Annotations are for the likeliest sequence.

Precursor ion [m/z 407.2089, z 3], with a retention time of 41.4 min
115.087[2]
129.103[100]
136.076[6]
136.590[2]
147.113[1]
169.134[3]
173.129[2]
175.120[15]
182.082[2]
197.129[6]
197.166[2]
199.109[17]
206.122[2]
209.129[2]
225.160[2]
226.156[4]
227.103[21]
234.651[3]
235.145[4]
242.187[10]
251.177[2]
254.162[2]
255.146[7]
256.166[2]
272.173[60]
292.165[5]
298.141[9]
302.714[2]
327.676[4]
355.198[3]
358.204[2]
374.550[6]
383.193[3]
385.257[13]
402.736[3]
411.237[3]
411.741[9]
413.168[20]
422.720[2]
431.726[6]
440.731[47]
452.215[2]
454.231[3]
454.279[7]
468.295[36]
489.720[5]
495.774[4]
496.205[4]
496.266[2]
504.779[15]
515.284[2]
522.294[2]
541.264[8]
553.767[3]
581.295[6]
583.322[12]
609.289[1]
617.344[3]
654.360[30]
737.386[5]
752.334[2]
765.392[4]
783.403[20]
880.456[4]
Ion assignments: 272.173 y2, 440.731 y8-H3PO4²⁺, 468.295 y4-H3PO4, 654.360 y6-H3PO4, 227.103 internal PE, 413.168 internal PEAD, 783.403 y7-H3PO4, 199.109 internal PE-CO, 504.779 y9-H3PO4²⁺, 175.120 y1, 385.257 y3, 583.322 y5-H3PO4, 242.187 b2, 298.141 internal PEA, 255.146 y2-NH3, 374.550 p-H3PO4³⁺, 737.386 b7-H3PO4, 292.165 y5-H3PO4²⁺, 489.720 y8²⁺, 880.456 y8-H3PO4, 226.156 internal KP, 327.676 b6²⁺, 355.198 internal KPE, 234.651 y4-H3PO4²⁺, 553.767 y9²⁺, 254.162 y2-H2O, 136.590 y2²⁺, 225.160 b2-NH3, 752.334 y6, 522.294 b5-NH3
Top candidate: LKPEADT(+79.97)LPR
Est. probability: 0.99
Mods: phosphorylation on T7
Molecular formula: C50H87N14O19P
Explained intensity: 65%
Backbone bonds with an ion: 7 of 9
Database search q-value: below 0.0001
Protein: Hepatic and glial cell adhesion molecule (HEPACAM, Q14CZ8)

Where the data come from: Source organism: Homo sapiens. Sample conditions: material: brain tissue, perirhinal cortex; clinical group: Alzheimer's disease (Braak stage III-IV); extract: Fe(III)-IMAC phosphopeptide enrichment. The protein sample was treated with trypsin for digestion. The instrument in this experiment was Q Exactive HF; ions were fragmented by HCD.